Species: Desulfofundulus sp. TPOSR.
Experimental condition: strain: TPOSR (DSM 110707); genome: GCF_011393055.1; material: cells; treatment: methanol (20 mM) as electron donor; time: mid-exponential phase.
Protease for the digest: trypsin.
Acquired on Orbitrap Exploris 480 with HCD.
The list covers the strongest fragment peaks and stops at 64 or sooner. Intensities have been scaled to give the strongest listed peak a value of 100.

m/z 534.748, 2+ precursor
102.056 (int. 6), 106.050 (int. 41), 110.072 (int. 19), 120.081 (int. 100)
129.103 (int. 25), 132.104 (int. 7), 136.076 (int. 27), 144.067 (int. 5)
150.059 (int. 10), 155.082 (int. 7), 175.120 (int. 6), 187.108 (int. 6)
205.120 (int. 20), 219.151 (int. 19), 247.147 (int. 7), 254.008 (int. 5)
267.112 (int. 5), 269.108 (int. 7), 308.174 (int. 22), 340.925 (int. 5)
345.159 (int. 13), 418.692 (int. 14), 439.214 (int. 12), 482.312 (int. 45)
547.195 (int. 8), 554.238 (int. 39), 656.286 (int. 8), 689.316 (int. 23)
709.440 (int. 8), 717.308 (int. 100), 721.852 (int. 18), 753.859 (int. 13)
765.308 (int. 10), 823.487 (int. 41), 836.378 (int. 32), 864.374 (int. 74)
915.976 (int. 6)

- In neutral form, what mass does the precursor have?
  1067.481 Da. Working: subtract the proton mass 1.00728 from the m/z, then multiply by 2.

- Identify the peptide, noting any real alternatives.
  AVHMDYFVS (confidence 0.99)

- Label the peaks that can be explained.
  717.308 [b6] | 120.081 [imm. F] | 864.374 [b7] | 106.050 [y1] | 554.238 [b5] | 836.378 [a7] | 136.076 [imm. Y] | 689.316 [a6] | 308.174 [b3] | 205.120 [y2] | 110.072 [imm. H] | 219.151 [int(FV-CO)] | 439.214 [b4] | 247.147 [int(FV)] | 269.108 [int(HM)] | 187.108 [y2-H2O]

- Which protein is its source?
  Chromosome partition protein Smc (SAMN02745219_02459, A0A1M6IZG0, Desulfofundulus thermosubterraneus), residues 204 to 212.

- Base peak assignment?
  The peak at m/z 717.308 belongs to b6, i.e. the first 6 residues (AVHMDY), charge 1+.

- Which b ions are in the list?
  b3, b4, b5, b6 and b7.

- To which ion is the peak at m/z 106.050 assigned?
  The m/z 106.050 peak is y1, meaning the last residue (S), charge 1+.